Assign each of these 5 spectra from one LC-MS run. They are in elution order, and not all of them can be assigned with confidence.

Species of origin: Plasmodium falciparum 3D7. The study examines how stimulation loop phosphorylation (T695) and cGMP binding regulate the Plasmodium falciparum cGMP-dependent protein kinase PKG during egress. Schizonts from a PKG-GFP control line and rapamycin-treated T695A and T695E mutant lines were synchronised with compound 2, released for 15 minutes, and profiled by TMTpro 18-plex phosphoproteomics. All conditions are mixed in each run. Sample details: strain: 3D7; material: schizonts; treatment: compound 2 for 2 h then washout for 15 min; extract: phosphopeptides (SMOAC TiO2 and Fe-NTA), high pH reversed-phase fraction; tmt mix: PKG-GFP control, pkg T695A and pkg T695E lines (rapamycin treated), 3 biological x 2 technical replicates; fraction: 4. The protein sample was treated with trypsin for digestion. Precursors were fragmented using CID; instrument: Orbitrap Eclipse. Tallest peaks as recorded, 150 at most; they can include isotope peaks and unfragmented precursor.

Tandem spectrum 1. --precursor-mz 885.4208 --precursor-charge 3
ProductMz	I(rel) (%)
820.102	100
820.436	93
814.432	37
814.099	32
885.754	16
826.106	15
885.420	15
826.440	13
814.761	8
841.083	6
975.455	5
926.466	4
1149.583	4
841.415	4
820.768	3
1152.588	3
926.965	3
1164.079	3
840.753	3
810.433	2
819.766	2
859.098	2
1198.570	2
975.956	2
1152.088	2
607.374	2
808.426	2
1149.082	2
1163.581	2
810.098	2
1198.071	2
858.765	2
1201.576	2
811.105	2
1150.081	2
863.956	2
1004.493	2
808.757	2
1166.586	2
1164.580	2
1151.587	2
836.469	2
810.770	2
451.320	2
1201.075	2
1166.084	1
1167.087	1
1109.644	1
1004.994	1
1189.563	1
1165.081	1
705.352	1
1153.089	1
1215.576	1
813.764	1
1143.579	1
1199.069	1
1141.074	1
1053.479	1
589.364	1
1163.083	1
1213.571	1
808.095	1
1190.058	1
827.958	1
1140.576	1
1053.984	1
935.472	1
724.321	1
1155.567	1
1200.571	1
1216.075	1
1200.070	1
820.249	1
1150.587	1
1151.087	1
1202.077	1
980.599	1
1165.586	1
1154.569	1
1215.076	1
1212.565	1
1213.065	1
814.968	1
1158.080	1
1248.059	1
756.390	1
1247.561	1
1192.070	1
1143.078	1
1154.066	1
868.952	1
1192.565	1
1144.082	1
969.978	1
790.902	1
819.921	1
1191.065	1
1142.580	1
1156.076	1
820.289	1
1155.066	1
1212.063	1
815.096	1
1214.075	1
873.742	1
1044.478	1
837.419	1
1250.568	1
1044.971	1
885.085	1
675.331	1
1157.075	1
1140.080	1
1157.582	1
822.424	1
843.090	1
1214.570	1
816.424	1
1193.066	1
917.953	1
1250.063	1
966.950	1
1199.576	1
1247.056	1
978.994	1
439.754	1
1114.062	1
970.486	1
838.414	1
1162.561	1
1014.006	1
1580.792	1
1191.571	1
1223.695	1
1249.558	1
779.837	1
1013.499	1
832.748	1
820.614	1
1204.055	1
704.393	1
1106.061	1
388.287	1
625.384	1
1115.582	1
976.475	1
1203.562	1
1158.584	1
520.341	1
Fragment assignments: 451.320 y1 +K[TMTpro], 705.352 y3 +SS[Phospho], 976.475 y5 +RD, 980.599 b3 +[TMTpro]-NK[TMTpro]E, 1109.644 b4 +E, 1223.695 b5 +N, 756.390 b7²⁺ +C[Carbamidomethyl]Q, 917.953 b9²⁺ +S[Phospho]R, 975.455 b10²⁺ +D, 520.341 y2-H3PO4, 607.374 y3-H3PO4, 439.754 y5-H3PO4²⁺, 724.321 y9-H3PO4²⁺, 1580.792 b8-H3PO4, 790.902 b8-H3PO4²⁺, 868.952 b9-H3PO4²⁺, 926.466 b10-H3PO4²⁺, 966.950 b10-NH3²⁺, 969.978 b11-H3PO4²⁺, 1053.479 b12-H3PO4²⁺, 885.420 parent³⁺, 885.754 parent³⁺ 13C, 926.965 b10-H3PO4²⁺ 13C, 970.486 b11-H3PO4²⁺ 13C, 975.956 b10²⁺ 13C, 1053.984 b12-H3PO4²⁺ 13C
Candidate: [TMTpro]-NK[TMTpro]EENC[Carbamidomethyl]QS[Phospho]RDSS[Phospho]K[TMTpro] (50%); else [TMTpro]-NK[TMTpro]EENC[Carbamidomethyl]QS[Phospho]RDS[Phospho]SK[TMTpro] (40%)
Localization is not certain.
From protein: RNA-binding protein, putative (PF3D7_0927600, Q8I2N3)

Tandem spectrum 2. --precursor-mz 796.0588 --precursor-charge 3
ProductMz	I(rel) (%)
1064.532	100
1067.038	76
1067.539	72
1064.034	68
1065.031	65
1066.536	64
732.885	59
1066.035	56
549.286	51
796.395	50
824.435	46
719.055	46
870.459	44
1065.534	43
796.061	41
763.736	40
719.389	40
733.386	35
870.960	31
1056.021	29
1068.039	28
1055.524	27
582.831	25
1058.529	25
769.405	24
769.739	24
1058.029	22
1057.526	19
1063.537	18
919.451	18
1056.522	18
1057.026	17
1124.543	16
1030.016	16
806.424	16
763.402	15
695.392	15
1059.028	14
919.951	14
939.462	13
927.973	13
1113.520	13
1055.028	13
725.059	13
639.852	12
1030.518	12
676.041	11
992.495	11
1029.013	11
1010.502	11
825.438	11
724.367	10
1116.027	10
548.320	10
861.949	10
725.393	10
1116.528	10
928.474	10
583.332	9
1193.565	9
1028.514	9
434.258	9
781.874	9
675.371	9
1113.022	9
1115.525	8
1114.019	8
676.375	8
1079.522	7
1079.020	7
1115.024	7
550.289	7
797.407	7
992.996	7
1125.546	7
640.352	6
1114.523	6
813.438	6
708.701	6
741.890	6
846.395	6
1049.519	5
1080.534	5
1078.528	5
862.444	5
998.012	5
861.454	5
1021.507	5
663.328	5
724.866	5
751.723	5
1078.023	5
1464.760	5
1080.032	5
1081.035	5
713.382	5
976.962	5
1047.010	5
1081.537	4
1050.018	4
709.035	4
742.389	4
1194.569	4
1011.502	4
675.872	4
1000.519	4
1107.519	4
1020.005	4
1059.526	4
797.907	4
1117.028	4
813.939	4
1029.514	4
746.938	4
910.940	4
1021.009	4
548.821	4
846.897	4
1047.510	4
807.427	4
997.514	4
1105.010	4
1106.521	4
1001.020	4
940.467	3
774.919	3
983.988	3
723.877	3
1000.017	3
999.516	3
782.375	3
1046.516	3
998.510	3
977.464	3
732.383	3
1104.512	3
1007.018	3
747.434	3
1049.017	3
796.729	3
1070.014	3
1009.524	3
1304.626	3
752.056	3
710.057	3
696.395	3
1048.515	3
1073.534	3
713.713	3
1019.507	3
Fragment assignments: 695.392 y3 +K[TMTpro]ED, 824.435 y4 +E, 939.462 y5 +D, 1010.502 y6 +A, 1124.543 y7 +N, 919.451 y10²⁺ +NK[TMTpro]S[Phospho], 976.962 y11²⁺ +D, 434.258 b1 +[TMTpro]-E, 549.286 b2 +D, 663.328 b3 +N, 548.320 b4²⁺ +K[TMTpro], 724.367 b7²⁺ +S[Phospho]NA, 781.874 b8²⁺ +D, 846.395 b9²⁺ +E, 806.424 y4-H2O, 992.495 y6-H2O, 1107.519 y7-NH3, 1193.565 y8-H3PO4, 813.438 y9-H3PO4²⁺, 870.459 y10-H3PO4²⁺, 910.940 y10-NH3²⁺, 927.973 y11-H3PO4²⁺, 582.831 b5-H3PO4²⁺, 639.852 b6-H3PO4²⁺, 675.371 b7-H3PO4²⁺, 1464.760 b8-H3PO4, 732.885 b8-H3PO4²⁺, 763.402 parent-H3PO4³⁺, 796.061 parent³⁺, 548.821 b4²⁺ 13C, 550.289 b2 13C, 583.332 b5-H3PO4²⁺ 13C, 640.352 b6-H3PO4²⁺ 13C, 675.872 b7-H3PO4²⁺ 13C, 696.395 y3 13C, 724.866 b7²⁺ 13C, 733.386 b8-H3PO4²⁺ 13C, 763.736 parent-H3PO4³⁺ 13C, 782.375 b8²⁺ 13C, 796.395 parent³⁺ 13C, 796.729 parent³⁺ 13C2, 807.427 y4-H2O 13C, 813.939 y9-H3PO4²⁺ 13C, 825.438 y4 13C, 846.897 b9²⁺ 13C, 870.960 y10-H3PO4²⁺ 13C, 919.951 y10²⁺ 13C, 928.474 y11-H3PO4²⁺ 13C, 940.467 y5 13C, 977.464 y11²⁺ 13C, 1011.502 y6 13C, 1125.546 y7 13C, 1194.569 y8-H3PO4 13C
Candidate: [TMTpro]-EDNK[TMTpro]S[Phospho]NADEK[TMTpro]ED (99%)
Chemical formula: C77[13C]21H160N19[15N]6O40P
Monoisotopic mass: 2385.1519 Da
Share of listed intensity explained: 37%
Bonds covered: 9 of 11
From protein: Splicing factor U2AF small subunit, putative (PF3D7_1119300, Q8IIH4)

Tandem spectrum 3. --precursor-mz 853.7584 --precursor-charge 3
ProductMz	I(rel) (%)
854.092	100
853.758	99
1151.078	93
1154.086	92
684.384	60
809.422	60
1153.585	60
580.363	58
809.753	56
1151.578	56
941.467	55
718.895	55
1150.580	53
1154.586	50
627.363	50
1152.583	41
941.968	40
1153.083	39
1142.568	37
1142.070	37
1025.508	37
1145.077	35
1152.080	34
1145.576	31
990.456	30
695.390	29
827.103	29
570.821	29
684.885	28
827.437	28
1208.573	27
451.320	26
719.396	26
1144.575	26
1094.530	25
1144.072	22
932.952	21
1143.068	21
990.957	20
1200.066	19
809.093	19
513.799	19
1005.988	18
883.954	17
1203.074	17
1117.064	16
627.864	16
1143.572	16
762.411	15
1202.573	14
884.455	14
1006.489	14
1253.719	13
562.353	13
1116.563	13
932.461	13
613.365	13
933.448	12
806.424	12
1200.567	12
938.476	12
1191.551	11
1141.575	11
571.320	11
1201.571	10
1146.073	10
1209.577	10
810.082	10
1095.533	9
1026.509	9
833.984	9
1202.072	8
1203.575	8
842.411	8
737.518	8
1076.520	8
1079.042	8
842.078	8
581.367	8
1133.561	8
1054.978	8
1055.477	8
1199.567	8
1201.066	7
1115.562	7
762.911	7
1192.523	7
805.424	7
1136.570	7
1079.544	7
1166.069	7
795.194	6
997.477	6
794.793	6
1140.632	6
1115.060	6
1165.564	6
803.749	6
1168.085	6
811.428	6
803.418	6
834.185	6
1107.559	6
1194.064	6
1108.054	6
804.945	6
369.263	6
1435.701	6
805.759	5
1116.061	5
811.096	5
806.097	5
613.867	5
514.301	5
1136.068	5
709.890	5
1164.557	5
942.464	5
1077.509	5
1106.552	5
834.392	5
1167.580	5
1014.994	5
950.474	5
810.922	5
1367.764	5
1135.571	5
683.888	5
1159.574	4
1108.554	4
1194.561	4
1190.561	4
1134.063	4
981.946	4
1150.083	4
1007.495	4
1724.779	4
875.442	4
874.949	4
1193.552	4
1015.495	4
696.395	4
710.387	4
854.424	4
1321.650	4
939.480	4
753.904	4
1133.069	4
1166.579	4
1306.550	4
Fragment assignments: 451.320 y1 +K[TMTpro], 580.363 y2 +E, 695.390 y3 +D, 938.476 y5 +NE, 1025.508 y6 +S, 1306.550 y8 +NS[Phospho], 737.518 b1 +[TMTpro]-K[TMTpro], 369.263 b1²⁺, 513.799 b3²⁺ +C[Carbamidomethyl]E, 1140.632 b4 +N, 570.821 b4²⁺, 1253.719 b5 +I, 627.363 b5²⁺, 1367.764 b6 +N, 684.384 b6²⁺, 990.456 b11²⁺, 1054.978 b12²⁺ +E, 562.353 y2-H2O, 806.424 y4-H2O, 1094.530 y7-H3PO4, 1208.573 y8-H3PO4, 1321.650 y9-H3PO4, 1435.701 y10-H3PO4, 1724.779 y12-H3PO4, 718.895 b7-H3PO4²⁺, 762.411 b8-H3PO4²⁺, 883.954 b10-H3PO4²⁺, 941.467 b11-H3PO4²⁺, 981.946 b11-NH3²⁺, 1005.988 b12-H3PO4²⁺, 853.758 parent³⁺, 514.301 b3²⁺ 13C, 571.320 b4²⁺ 13C, 581.367 y2 13C, 627.864 b5²⁺ 13C, 684.885 b6²⁺ 13C, 696.395 y3 13C, 719.396 b7-H3PO4²⁺ 13C, 762.911 b8-H3PO4²⁺ 13C, 854.092 parent³⁺ 13C, 854.424 parent³⁺ 13C2, 884.455 b10-H3PO4²⁺ 13C, 939.480 y5 13C, 941.968 b11-H3PO4²⁺ 13C, 942.464 b11-H3PO4²⁺ 13C2, 990.957 b11²⁺ 13C, 1006.489 b12-H3PO4²⁺ 13C, 1026.509 y6 13C, 1055.477 b12²⁺ 13C, 1095.533 y7-H3PO4 13C, 1209.577 y8-H3PO4 13C
Candidate: [TMTpro]-K[TMTpro]C[Carbamidomethyl]ENINS[Phospho]SNEDEK[TMTpro] (98%)
Chemical formula: C84[13C]21H175N22[15N]6O40PS
Monoisotopic mass: 2558.2505 Da
Share of listed intensity explained: 42%
Bonds covered: 10 of 12
From protein: Regulator of nonsense transcripts 1, putative (PF3D7_1005500, A0A143ZY29)

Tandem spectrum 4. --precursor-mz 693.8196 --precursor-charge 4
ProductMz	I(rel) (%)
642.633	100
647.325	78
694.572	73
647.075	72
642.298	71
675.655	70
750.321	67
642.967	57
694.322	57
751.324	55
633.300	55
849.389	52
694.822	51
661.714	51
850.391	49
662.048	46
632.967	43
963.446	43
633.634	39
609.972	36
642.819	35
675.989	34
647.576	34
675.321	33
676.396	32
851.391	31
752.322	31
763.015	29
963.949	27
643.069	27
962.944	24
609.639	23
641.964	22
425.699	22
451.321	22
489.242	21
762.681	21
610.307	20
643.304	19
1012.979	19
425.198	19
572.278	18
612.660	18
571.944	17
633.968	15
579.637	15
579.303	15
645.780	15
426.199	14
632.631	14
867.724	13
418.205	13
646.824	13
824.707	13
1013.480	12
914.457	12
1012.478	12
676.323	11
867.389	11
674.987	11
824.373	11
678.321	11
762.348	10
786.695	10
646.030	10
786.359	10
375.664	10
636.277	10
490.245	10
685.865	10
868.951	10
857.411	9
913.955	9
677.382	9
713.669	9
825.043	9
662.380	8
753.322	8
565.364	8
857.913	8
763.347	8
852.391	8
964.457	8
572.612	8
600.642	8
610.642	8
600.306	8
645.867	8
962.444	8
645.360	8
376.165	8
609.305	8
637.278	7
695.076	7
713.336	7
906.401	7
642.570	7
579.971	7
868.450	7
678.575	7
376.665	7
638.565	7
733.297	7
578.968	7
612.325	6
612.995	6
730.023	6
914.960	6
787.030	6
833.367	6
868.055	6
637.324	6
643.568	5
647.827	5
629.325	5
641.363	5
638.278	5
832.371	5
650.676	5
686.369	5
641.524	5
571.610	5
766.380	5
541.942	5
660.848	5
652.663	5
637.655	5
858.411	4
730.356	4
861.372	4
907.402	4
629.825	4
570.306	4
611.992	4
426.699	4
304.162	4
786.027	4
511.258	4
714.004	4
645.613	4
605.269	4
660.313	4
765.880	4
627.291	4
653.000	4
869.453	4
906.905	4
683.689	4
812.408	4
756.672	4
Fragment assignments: 304.162 y2 +ER, 418.205 y3 +N, 489.242 y4 +A, 636.277 y5 +M[Oxidation], 750.321 y6 +N, 375.664 y6²⁺, 849.389 y7 +V, 425.198 y7²⁺, 605.269 b2 +[TMTpro]-Y[Phospho]G, 962.444 b14²⁺, 641.964 b14³⁺, 674.987 b15³⁺ +V, 572.278 y5-CH4SO, 733.297 y6-NH3, 824.373 y14-NH3²⁺, 376.165 y6²⁺ 13C, 376.665 y6²⁺ 13C2, 490.245 y4 13C, 637.278 y5 13C, 638.278 y5 13C2, 751.324 y6 13C, 752.322 y6 13C2, 753.322 y6 13C3, 850.391 y7 13C, 851.391 y7 13C2, 852.391 y7 13C3
Candidate: [TMTpro]-Y[Phospho]GAHTHGIDIC[Carbamidomethyl]SNIVNM[Oxidation]ANER (70%); else [TMTpro]-YGAHT[Phospho]HGIDIC[Carbamidomethyl]SNIVNM[Oxidation]ANER (15%)
Localization is not certain.
From protein: Phosphoethanolamine N-methyltransferase (PMT, Q8IDQ9)

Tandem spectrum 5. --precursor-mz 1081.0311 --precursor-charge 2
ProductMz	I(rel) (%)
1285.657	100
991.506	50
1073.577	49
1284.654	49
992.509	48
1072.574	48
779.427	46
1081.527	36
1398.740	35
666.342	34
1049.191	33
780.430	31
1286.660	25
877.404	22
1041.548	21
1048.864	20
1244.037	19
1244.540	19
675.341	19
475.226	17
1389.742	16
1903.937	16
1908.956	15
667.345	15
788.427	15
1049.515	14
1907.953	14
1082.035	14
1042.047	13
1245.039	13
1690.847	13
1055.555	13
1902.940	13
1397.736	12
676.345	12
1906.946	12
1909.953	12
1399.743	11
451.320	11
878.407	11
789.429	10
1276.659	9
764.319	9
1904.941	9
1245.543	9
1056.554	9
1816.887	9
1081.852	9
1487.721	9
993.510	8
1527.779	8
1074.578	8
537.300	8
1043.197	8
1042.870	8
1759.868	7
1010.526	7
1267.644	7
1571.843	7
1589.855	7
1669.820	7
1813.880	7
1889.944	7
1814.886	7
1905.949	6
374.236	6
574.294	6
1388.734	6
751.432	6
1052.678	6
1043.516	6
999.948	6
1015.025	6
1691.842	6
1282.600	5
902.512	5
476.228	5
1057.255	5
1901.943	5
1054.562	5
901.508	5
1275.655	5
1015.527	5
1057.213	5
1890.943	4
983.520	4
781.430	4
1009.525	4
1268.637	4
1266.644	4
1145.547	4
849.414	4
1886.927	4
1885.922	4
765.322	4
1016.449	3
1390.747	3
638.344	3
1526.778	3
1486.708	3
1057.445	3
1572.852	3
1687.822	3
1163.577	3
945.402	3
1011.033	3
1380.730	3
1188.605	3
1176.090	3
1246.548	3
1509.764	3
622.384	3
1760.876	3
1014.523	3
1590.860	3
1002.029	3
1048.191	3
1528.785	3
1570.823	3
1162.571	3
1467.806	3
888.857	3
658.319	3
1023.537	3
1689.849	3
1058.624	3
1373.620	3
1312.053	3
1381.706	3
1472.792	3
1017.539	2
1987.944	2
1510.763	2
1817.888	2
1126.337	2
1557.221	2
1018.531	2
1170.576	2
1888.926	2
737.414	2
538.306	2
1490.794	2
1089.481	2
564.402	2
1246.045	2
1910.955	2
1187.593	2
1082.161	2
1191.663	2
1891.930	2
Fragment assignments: 475.226 y4, 574.294 y5 +V, 675.341 y6 +T, 788.427 y7 +I, 901.508 y8 +I, 1072.574 y10 +GN, 1187.593 y11 +D, 1284.654 y12 +P, 1397.736 y13 +L, 1526.778 y14 +E, 1689.849 y15 +Y, 764.319 b3 +[TMTpro]-S[Phospho]YE, 877.404 b4 +L, 1089.481 b6 +PD, 1373.620 b9 +GNI, 1486.708 b10 +I, 658.319 y6-NH3, 1054.562 y10-H2O, 1055.555 y10-NH3, 1170.576 y11-NH3, 1266.644 y12-H2O, 1509.764 y14-NH3, 537.300 b2-H3PO4, 666.342 b3-H3PO4, 779.427 b4-H3PO4, 991.506 b6-H3PO4, 1162.571 b8-H3PO4, 1275.655 b9-H3PO4, 1388.734 b10-H3PO4, 476.228 y4 13C, 538.306 b2-H3PO4 13C, 667.345 b3-H3PO4 13C, 676.345 y6 13C, 765.322 b3 13C, 780.430 b4-H3PO4 13C, 781.430 b4-H3PO4 13C2, 789.429 y7 13C, 878.407 b4 13C, 902.512 y8 13C, 992.509 b6-H3PO4 13C, 993.510 b6-H3PO4 13C2, 1056.554 y10-NH3 13C, 1073.577 y10 13C, 1074.578 y10 13C2, 1163.577 b8-H3PO4 13C, 1188.605 y11 13C, 1510.763 y14-NH3 13C
Candidate: [TMTpro]-S[Phospho]YELPDGNIITVGNER (99%)
Chemical formula: C84[13C]7H147N22[15N]2O34P
Monoisotopic mass: 2160.0425 Da
Share of listed intensity explained: 42%
Bonds covered: 11 of 15
From protein: Actin-1 (ACT1, Q8I4X0)